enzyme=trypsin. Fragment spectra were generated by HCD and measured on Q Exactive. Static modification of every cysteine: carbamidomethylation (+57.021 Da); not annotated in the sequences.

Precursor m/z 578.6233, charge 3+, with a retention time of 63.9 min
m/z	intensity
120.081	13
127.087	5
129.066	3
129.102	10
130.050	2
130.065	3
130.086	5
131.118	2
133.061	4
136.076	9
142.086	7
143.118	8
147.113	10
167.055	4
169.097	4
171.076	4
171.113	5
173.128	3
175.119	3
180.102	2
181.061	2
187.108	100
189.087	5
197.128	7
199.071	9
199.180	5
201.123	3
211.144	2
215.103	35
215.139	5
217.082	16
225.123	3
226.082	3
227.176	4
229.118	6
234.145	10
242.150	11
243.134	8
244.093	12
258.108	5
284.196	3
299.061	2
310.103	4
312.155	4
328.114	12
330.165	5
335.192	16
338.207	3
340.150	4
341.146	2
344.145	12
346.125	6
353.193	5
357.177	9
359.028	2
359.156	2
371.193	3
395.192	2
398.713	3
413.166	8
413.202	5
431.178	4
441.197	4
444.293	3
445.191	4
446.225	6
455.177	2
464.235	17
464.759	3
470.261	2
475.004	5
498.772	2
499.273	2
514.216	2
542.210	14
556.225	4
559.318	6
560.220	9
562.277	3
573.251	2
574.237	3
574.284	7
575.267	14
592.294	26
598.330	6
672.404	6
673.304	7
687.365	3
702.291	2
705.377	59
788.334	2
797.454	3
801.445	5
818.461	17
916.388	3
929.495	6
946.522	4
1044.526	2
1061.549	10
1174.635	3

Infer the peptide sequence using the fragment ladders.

The uncharged mass of the precursor at m/z 578.6233 (3+) is 1732.848 Da.

y-ion series, C-terminus onward, starting at 19.018 (water plus a proton):
y1 147.113: +128.095 = K
y2 234.145: +87.032 = S
y3 335.192: +101.047 = T
y4 464.235: +129.043 = E
y5 592.294: +128.059 = Q
y6 705.377: +113.083 = L/I
y7 818.461: +113.084 = L/I
y8 946.522: +128.061 = Q
y9 1061.549: +115.027 = a mass that would fit D
y10 1174.635: +113.086 = L/I
Gap between the last y ion and the whole peptide (MH+): 559.22 = residues not identified by this step

b ions read from the N-terminal end; the starting point is a proton (1.007):
b2 215.103: +214.096 = a gap, perhaps D + V
b3 344.145: +129.042 = E
b4 431.178: +87.033 = S
b5 560.220: +129.042 = a mass that would fit E
b6 673.304: +113.084 = L/I
b7 788.334: +115.030 = a mass that would fit D
b8 916.388: +128.054 = Q

Combined: (214.096 Da)ES(129.042 Da)L(115.030 Da)QLLQETSK. These steps give only the mass of each gap. Each L may be isoleucine.

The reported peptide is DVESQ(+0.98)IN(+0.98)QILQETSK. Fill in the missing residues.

Gap 214.096 -> DV (214.095)
Gap 129.042 -> Q(+0.98) (129.043)
Gap 115.030 -> N(+0.98) (115.027)
Peptide mass: 1732.837 Da (calculated).

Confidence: 0.95
Matched peaks:
y1+: 147.113
y2+: 234.145
y3+: 335.192
y4+: 464.235
y5+: 592.294
y6+: 705.377
y6++: 353.193
y7+: 818.461
y8+: 946.522
y9+: 1061.549
y10+: 1174.635
b2+: 215.103
b3+: 344.145
b4+: 431.178
b5+: 560.220
b6+: 673.304
b7+: 788.334
b8+: 916.388
y1-H2O+: 129.102
y1-NH3+: 130.086
y4-H2O+: 446.225
y5-H2O+: 574.284
y5-NH3+: 575.267
y6-H2O+: 687.365
y8-NH3+: 929.495
y8-H2O++: 464.759
y9-NH3+: 1044.526
b4-H2O+: 413.166
b5-H2O+: 542.210
a2+: 187.108
int. TS-H2O: 171.076
int. TS: 189.087
int. ES-H2O: 199.071
int. IL-CO: 199.180
int. VE-CO: 201.123
int. Q(+0.98)I-CO: 215.139
int. ES: 217.082
int. IL: 227.176
int. VE: 229.118
int. QI: 242.150
int. Q(+0.98)I: 243.134
int. N(+0.98)Q: 244.093
int. QE: 258.108
int. SQ(+0.98)I-H2O: 312.155
int. ESQ(+0.98)-H2O: 328.114
int. SQ(+0.98)I: 330.165
int. QET-H2O: 341.146
int. ESQ(+0.98): 346.125
int. IN(+0.98)Q: 357.177
int. QET: 359.156
int. LQE: 371.193
int. VESQ(+0.98): 445.191
int. IN(+0.98)QI: 470.261